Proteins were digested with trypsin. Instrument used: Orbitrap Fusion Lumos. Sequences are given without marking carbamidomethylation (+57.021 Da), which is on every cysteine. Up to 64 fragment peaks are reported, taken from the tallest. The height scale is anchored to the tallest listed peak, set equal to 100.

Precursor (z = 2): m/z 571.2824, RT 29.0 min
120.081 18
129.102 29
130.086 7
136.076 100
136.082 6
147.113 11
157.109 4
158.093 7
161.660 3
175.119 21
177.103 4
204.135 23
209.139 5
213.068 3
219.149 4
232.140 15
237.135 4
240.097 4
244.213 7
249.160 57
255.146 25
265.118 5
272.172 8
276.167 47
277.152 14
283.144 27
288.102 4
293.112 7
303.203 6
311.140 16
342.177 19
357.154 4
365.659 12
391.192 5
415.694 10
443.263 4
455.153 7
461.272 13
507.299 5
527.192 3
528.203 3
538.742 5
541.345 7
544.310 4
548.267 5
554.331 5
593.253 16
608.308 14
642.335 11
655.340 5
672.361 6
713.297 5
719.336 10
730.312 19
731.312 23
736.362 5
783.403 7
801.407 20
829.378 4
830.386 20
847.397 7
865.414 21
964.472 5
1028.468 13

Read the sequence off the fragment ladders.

A neutral mass of 1140.550 Da follows from the precursor at m/z 571.2824 with charge 2+.

The y ladder begins at 19.018 (water plus a proton) and is read from the C-terminus:
y1 147.113: +128.095 = K
y2 204.135: +57.022 = G
y3 303.203: +99.068 = V
y5 461.272: +158.069 = a gap (could be A + S, or G + T, in either order)
y6 608.308: +147.036 = M(+15.99)
y7 736.362: +128.054 = Q
y8 865.414: +129.052 = E
y9 1028.468: +163.054 = Y
Step from the final y ion to the whole peptide (MH+): 113.09 = L/I

The steps fix LYEQM(+15.99){158.069}VGK, where a mass stands for residues that they leave open. L stands for leucine or isoleucine, which have the same mass.

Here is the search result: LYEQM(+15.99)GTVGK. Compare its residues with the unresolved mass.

GT accounts for the 158.069 gap (calc. 158.069).
The peptide's calculated mass is 1140.549 Da.

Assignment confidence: 99%
Assigned peaks: [(147.113, "y1"), (204.135, "y2"), (303.203, "y3"), (461.272, "y5"), (608.308, "y6"), (736.362, "y7"), (865.414, "y8"), (1028.468, "y9"), (277.152, "b2"), (129.102, "y1-H2O"), (130.086, "y1-NH3"), (443.263, "y5-H2O"), (544.310, "y6-CH4SO"), (719.336, "y7-NH3"), (801.407, "y8-CH4SO"), (847.397, "y8-H2O"), (964.472, "y9-CH4SO"), (249.160, "a2"), (136.076, "Y immonium")]
Apparently also in the isolation window: YFVHSDDTR (2+, m/z 570.26): y1 175.119, y2 276.167, b2 311.140, y3 391.192, y5 593.253, y6 730.312, y7 829.378